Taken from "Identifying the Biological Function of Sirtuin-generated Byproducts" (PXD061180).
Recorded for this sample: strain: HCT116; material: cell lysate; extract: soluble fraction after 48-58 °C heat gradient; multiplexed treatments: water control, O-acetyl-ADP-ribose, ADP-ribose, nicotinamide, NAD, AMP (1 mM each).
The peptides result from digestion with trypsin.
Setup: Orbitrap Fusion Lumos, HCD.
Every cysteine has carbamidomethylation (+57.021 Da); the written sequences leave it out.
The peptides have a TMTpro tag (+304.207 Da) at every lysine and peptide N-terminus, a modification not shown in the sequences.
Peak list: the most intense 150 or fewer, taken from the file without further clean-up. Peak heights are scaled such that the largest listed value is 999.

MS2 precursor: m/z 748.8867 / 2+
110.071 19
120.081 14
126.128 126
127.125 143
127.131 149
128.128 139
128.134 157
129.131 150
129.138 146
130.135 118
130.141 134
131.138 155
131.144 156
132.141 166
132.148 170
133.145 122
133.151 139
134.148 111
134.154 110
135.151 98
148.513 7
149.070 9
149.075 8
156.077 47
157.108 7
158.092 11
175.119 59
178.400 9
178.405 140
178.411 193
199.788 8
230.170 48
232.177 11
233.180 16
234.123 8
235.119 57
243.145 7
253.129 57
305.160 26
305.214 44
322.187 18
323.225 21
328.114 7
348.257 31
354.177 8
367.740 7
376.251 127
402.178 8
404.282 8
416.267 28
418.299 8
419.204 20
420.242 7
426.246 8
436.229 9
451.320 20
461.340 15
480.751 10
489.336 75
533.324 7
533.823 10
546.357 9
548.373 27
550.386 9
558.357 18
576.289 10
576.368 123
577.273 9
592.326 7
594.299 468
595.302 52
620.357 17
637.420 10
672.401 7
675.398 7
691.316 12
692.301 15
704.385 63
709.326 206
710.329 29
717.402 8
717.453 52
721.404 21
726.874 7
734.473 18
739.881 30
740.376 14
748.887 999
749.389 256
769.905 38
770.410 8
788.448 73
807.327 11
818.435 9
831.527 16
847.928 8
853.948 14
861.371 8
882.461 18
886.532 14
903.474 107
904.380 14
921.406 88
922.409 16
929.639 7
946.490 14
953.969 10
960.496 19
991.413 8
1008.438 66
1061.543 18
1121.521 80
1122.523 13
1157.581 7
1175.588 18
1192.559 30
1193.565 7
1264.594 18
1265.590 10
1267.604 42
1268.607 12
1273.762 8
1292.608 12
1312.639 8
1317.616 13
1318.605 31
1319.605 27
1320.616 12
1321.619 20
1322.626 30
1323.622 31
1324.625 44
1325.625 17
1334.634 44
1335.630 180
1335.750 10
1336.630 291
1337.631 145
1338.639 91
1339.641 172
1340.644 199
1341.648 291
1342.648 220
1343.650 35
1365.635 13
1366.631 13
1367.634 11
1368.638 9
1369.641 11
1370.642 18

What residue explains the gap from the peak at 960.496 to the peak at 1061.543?
The match is threonine (T): gap 101.047, residue mass 101.048.

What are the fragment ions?
175.119	y1 +R
322.187	y2 +F
436.229	y3 +N
594.299	y5 +GT
709.326	y6 +D
921.406	y8 +PD
1008.438	y9 +S
1121.521	y10 +L
376.251	b1 +A
489.336	b2 +L
576.368	b3 +S
788.448	b5 +PD
903.474	b6 +D
960.496	b7 +G
1061.543	b8 +T
1175.588	b9 +N
157.108	y1-H2O
158.092	y1-NH3
305.160	y2-NH3
419.204	y3-NH3
576.289	y5-H2O
577.273	y5-NH3
691.316	y6-H2O
692.301	y6-NH3
807.327	y7-NH3
904.380	y8-NH3
991.413	y9-NH3
558.357	b3-H2O
1157.581	b9-H2O
348.257	a1
461.340	a2
548.373	a3
739.881	precursor-H2O^2+
748.887	precursor^2+
328.114	internal PDD
120.081	imm. F
305.214	intact tag
126.128	reporter ion
127.125	reporter ion
127.131	reporter ion
128.128	reporter ion
128.134	reporter ion
129.131	reporter ion
129.138	reporter ion
130.135	reporter ion
130.141	reporter ion
131.138	reporter ion
131.144	reporter ion
132.141	reporter ion
132.148	reporter ion
133.145	reporter ion
133.151	reporter ion
134.148	reporter ion
134.154	reporter ion
135.151	reporter ion
595.302	y5 13C
710.329	y6 13C
740.376	precursor-H2O^2+ 13C
749.389	precursor^2+ 13C
922.409	y8 13C
1122.523	y10 13C

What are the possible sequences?
ALSPDDGTNFR 99%

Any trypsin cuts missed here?
It has none.

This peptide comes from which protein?
UDP-N-acetylglucosamine--peptide N-acetylglucosaminyltransferase 110 kDa subunit (OGT, O15294), residues 592 to 602.

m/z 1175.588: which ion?
m/z: 1175.588 | Ion: b9 | Description: the first 9 residues (ALSPDDGTN), charge 1+